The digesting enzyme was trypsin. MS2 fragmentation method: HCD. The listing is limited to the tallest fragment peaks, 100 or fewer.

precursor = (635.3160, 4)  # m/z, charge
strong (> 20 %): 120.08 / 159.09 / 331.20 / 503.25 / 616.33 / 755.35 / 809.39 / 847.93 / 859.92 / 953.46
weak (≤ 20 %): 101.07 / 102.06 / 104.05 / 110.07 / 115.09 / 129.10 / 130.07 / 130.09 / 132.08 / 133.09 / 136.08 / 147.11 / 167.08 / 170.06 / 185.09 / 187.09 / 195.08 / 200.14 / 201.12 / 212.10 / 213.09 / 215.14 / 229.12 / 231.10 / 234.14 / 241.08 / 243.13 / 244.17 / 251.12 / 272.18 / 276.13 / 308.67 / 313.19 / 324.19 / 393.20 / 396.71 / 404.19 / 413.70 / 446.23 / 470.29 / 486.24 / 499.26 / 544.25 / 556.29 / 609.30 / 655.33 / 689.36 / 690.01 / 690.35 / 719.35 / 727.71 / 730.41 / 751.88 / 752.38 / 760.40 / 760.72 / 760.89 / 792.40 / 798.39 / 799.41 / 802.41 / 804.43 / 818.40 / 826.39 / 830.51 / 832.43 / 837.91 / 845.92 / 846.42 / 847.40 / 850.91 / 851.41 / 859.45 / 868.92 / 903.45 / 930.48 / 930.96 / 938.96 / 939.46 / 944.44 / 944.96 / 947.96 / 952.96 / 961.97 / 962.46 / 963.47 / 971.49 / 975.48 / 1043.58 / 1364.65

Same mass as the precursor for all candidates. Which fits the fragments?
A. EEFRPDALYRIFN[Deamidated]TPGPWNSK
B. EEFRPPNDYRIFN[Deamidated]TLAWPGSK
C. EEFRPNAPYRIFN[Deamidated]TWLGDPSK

Candidate C: EEFRPNAPYRIFN[Deamidated]TWLGDPSK. Matches (b and y ions) = 4 for A, 4 for B and 16 for C.

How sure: 0.99
Annotation: 102.06 = a1, 120.08 = immonium F, 129.10 = y1-H2O, 130.09 = y1-NH3, 136.08 = immonium Y, 147.11 = y1, 159.09 = immonium W, 167.08 = internal PS-H2O, 185.09 = internal PS, 212.10 = internal PN, 213.09 = internal DP, 231.10 = a2, 234.14 = y2, 241.08 = b2-H2O, 308.67 = y6^2, 313.19 = y3-H2O, 331.20 = y3, 393.20 = y7-NH3^2, 413.70 = b7-H2O^2, 446.23 = y4, 503.25 = y5, 544.25 = b4-H2O, 616.33 = y6, 751.88 = b12-H2O^2, 752.38 = b12-H2O^2+i, 755.35 = b6-H2O, 760.72 = y19^3, 760.89 = b12^2, 792.40 = internal PYRIFN[Deamidated], 799.41 = y13^2, 802.41 = y7, 809.39 = b13-H2O^2, 818.40 = b13^2, 826.39 = b7-H2O, 847.93 = y14^2, 859.92 = b14-H2O^2, 868.92 = b14^2, 903.45 = y8, 952.96 = b15-H2O^2, 953.46 = b15-H2O^2+i, 961.97 = b15^2, 962.46 = b15^2+i